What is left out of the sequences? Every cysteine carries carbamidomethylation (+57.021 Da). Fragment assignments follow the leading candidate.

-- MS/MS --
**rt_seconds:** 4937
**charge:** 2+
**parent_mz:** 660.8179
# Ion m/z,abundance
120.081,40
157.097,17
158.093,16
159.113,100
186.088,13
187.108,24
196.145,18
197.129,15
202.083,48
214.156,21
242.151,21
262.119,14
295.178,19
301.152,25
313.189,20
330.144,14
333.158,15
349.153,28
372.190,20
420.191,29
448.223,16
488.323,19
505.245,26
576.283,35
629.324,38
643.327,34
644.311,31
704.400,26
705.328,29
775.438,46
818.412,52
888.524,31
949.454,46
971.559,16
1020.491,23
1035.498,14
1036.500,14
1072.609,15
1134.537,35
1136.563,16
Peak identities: 448.223 y3 +WDK, 505.245 y4 +G, 576.283 y5 +A, 705.328 y6 +E, 818.412 y7 +L, 949.454 y8 +M, 1020.491 y9 +A, 1134.537 y10 +N, 187.108 b2 +SV, 301.152 b3 +N, 372.190 b4 +A, 159.113 a2
Rank 1: SVNAMLEAGWDK [0.99]
Modified residues: none; Bond coverage: 8 of 11; Source protein: Broad-specificity linear acyl-CoA dehydrogenase FadE5 (fadE5, O53666); Position in protein: 83-94; Species: Mycobacterium tuberculosis; Neutral mass: 1319.621 Da; Order not fixed by the main ion series: S1-V2, W10-K12
Probably mixed in: SPTM[+15.9949]LATDLSLR, charge 2, m/z 660.85; its peaks: 488.323 y4, 704.400 y6, 775.438 y7, 888.524 y8

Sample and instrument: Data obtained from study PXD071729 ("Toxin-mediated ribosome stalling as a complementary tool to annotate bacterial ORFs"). Biological source: Mycobacterium tuberculosis H37Rv. Cleavage enzyme: trypsin. MS used: Orbitrap Eclipse.